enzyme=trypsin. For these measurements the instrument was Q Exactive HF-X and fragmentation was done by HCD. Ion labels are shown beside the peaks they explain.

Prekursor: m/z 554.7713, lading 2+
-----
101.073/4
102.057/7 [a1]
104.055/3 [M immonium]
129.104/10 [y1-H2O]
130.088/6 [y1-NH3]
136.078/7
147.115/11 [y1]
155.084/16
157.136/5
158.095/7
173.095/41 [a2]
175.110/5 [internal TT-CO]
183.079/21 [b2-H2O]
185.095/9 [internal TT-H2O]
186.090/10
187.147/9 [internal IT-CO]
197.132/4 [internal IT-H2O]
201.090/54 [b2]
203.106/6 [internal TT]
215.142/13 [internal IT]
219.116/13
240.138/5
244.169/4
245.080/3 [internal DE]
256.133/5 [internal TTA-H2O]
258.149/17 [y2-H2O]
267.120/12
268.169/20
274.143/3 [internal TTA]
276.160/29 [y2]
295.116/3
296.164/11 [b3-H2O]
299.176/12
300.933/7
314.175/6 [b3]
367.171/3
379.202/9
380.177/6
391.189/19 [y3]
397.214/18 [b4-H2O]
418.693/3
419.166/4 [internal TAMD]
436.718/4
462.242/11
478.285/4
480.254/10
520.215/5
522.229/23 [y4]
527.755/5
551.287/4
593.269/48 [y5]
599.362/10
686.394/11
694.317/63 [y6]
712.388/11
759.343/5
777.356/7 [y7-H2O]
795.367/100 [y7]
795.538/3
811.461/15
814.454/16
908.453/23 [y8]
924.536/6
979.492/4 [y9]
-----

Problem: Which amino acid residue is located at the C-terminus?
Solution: Lysine [K].

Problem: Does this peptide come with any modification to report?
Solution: None.

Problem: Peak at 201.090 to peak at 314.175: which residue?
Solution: The observed gap, 113.085, agrees with the residue mass of leucine or isoleucine (L/I), 113.084.

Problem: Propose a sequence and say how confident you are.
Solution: EAITTAMDEK, very strong, 99%
Likely interfering peptide: NAIVFSPHPK/2 at m/z 555.32, with 186.090: b2, 244.169: y2, 299.176: b3, 478.285: y4, 712.388: y6, 811.461: y7